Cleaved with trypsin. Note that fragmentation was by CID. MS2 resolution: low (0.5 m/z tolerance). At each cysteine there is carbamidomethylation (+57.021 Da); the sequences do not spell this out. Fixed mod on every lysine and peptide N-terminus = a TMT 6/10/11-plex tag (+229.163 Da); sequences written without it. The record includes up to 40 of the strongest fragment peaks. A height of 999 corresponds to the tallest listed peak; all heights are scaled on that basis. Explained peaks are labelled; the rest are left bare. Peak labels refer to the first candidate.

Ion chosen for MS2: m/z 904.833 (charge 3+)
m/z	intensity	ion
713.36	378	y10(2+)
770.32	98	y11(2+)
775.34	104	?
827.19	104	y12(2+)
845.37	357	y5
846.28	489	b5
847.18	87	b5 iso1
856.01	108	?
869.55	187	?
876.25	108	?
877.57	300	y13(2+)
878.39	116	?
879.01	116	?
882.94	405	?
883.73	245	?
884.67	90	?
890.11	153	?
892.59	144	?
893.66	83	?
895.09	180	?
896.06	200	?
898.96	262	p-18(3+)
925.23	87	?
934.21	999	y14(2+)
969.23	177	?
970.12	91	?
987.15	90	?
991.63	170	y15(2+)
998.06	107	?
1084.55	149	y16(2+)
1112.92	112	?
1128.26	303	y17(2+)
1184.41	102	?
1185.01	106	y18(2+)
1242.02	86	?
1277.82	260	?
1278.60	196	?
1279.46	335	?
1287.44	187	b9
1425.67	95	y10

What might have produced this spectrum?
DISWDLTNLPQQARPPFQK, firm, 99%

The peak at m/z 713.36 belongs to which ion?
m/z 713.36 = y10(2+); the last 10 residues (PQQARPPFQK), charge 2+.

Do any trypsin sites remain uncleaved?
No site was missed.

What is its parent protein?
4-galactosyl-N-acetylglucosaminide 3-alpha-L-fucosyltransferase 9 (Fut9, O88819), residues 112 to 130.

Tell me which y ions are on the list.
y5, y10, y11, y12, y13, y14, y15, y16, y17 and y18.